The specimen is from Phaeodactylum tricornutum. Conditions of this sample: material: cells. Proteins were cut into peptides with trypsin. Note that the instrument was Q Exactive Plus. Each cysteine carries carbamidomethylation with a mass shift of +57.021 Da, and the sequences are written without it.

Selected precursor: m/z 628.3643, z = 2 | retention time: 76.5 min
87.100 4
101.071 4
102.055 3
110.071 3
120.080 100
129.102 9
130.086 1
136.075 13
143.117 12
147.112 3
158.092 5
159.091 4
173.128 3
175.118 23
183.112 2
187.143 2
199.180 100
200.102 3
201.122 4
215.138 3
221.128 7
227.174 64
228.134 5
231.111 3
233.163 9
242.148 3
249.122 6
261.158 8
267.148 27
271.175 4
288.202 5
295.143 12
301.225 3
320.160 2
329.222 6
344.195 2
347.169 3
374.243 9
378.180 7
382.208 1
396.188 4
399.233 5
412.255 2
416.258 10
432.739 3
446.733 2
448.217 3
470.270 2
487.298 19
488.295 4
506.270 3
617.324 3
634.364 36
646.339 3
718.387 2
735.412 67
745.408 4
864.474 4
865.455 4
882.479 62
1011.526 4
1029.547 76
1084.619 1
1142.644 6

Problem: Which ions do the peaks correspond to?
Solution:
- 101.071: imm(Q)
- 120.080: imm(F)
- 158.092: y1-NH3
- 175.118: y1
- 199.180: a2
- 200.102: internal AQ
- 221.128: internal FT-CO
- 227.174: b2
- 231.111: internal FT-H2O
- 233.163: internal LF-CO
- 242.148: internal QI
- 249.122: internal FT
- 261.158: internal LF
- 267.148: internal FF-CO
- 271.175: y2-NH3
- 288.202: y2
- 295.143: internal FF
- 320.160: internal TFA
- 347.169: internal FAQ
- 374.243: b3
- 378.180: internal FFT-H2O
- 396.188: internal FFT
- 399.233: y3-NH3
- 416.258: y3
- 432.739: y7-H2O^2
- 448.217: internal TFAQ
- 470.270: y4-NH3
- 487.298: y4
- 506.270: y8-H2O^2
- 634.364: y5
- 718.387: y6-NH3
- 735.412: y6
- 864.474: y7-H2O
- 865.455: y7-NH3
- 882.479: y7
- 1029.547: y8

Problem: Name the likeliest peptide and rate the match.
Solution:
  LLFFTFAQIR (almost certain, 99%)

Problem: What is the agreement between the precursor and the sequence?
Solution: m/z calculated: 628.3635. Resulting error: +1.2 ppm.